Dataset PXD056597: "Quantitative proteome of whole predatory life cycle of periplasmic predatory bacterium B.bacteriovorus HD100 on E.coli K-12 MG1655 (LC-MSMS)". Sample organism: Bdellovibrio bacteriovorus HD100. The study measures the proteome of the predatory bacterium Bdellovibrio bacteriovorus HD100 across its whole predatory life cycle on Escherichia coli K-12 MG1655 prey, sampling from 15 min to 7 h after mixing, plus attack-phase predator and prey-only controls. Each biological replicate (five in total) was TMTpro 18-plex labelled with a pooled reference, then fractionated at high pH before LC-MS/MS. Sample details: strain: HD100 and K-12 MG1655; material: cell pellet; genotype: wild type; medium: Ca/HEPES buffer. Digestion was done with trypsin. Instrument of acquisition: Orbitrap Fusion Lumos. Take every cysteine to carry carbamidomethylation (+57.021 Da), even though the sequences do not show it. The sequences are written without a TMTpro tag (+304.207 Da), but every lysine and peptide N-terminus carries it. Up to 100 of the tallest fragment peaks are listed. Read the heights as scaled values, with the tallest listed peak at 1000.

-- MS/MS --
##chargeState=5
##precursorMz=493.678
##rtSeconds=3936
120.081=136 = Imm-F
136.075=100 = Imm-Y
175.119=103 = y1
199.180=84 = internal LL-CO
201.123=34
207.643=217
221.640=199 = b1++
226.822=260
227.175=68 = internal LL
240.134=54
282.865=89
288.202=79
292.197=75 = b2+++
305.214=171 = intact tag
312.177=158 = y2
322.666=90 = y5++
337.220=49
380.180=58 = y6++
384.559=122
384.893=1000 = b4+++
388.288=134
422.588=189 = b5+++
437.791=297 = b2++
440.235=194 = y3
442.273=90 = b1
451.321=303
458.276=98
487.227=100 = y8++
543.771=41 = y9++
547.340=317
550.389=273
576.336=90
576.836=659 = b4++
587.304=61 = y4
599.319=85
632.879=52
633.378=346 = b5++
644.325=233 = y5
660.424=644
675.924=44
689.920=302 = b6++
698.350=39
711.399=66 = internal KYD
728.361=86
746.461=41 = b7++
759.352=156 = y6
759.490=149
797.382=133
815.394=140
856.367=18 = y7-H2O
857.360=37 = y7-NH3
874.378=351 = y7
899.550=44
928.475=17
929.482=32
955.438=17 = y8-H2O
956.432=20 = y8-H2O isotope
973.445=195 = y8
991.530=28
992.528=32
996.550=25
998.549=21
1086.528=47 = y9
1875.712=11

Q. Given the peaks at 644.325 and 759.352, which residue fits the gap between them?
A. The distance between the peaks is 115.027, which fits the residue mass of aspartate (D), 115.027.

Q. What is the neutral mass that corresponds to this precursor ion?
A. By the relation M = (m/z − 1.00728) × 5, M is 2463.354 Da.

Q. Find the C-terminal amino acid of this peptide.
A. R, that is, arginine.

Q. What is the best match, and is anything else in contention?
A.
1. HKYDLLIVDDGFQHR: confident, 99%

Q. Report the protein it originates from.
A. Tetraacyldisaccharide 4'-kinase (lpxK, Q6MMX4), residues 129 to 143.

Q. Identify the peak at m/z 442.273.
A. For m/z 442.273, the assignment is b1: the first residue (H), charge 1+.

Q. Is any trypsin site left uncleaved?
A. 1, C-terminal to K2.

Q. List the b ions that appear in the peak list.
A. b1, b2, b4, b5, b6 and b7.